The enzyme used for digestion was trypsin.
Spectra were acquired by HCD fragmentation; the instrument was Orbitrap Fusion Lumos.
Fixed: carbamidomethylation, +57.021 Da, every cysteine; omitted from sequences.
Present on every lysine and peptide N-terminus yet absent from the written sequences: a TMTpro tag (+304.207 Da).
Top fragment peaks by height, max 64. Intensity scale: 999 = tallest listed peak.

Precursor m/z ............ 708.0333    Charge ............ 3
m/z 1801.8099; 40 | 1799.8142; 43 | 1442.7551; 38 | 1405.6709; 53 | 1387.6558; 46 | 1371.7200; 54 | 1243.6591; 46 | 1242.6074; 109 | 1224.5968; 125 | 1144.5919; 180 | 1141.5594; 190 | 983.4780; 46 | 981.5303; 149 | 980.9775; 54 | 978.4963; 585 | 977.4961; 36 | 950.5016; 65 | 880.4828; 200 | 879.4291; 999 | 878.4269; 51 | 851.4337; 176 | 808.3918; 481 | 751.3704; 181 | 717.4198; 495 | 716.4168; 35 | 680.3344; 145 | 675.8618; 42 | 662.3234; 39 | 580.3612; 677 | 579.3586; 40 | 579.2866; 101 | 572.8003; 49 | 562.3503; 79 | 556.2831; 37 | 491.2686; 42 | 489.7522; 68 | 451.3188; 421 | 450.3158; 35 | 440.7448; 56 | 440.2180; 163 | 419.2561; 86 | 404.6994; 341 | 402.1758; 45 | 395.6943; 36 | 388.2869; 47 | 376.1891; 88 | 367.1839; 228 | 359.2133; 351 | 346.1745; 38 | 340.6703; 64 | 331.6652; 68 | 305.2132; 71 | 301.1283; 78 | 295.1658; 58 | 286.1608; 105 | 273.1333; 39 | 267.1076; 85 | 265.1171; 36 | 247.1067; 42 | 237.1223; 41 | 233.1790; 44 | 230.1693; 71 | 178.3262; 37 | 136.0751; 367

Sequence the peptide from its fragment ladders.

The precursor, m/z 708.0333 with charge state 3+, has neutral mass 2121.078 Da.

Reading from the C-terminal end, the y series starts at water plus a proton (19.018):
y1 451.3188: +432.3010 = K(+304.21)
y2 580.3612: +129.0424 = E
y3 717.4198: +137.0586 = H
y4 880.4828: +163.0630 = Y
y5 981.5303: +101.0475 = T
y6 1144.5919: +163.0616 = Y
y7 1243.6591: +99.0672 = V
y? 1371.7200: +128.0609 = a mass that would fit Q, or A + G
y? 1442.7551: +71.0351 = A
MH+ exceeds the last y ion by 679.33, corresponding to a gap of unknown composition

In the b series, reading runs from the N-terminus and begins at a proton (1.007):
b1 419.2561: +418.2488 = N with the terminal +304.21
b2 579.2866: +160.0305 = C(+57.02)
b3 680.3344: +101.0478 = T
b4 751.3704: +71.0360 = A
b5 808.3918: +57.0214 = G
b6 879.4291: +71.0373 = A
b7 978.4963: +99.0672 = V
b8 1141.5594: +163.0631 = Y
b9 1242.6074: +101.0480 = T
b10 1405.6709: +163.0635 = Y
From the last b ion up to MH+ less water: 698.40 = a gap of unknown composition

NCTAGAVYTYHEK is the matched peptide, and its calculated mass is 2121.081 Da.

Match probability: 99%
Ion assignments:
ion	m/z
Y immonium	136.0751
int(YT-CO)	237.1223
int(YT-H2O)	247.1067
int(YT)	265.1171
int(HE)	267.1076
int(YH-CO)	273.1333
int(YH)	301.1283
tag ion	305.2132
y3++	359.2133
int(TYH)	402.1758
b1	419.2561
y4++	440.7448
y1	451.3188
y5++	491.2686
y2-H2O	562.3503
y6++	572.8003
b2	579.2866
y2	580.3612
b3-H2O	662.3234
b3	680.3344
y3	717.4198
b4	751.3704
b5	808.3918
a6	851.4337
b6	879.4291
y4	880.4828
a7	950.5016
b7	978.4963
y5	981.5303
b8	1141.5594
y6	1144.5919
b9-H2O	1224.5968
b9	1242.6074
y7	1243.6591
y9	1371.7200
b10-H2O	1387.6558
b10	1405.6709
y10	1442.7551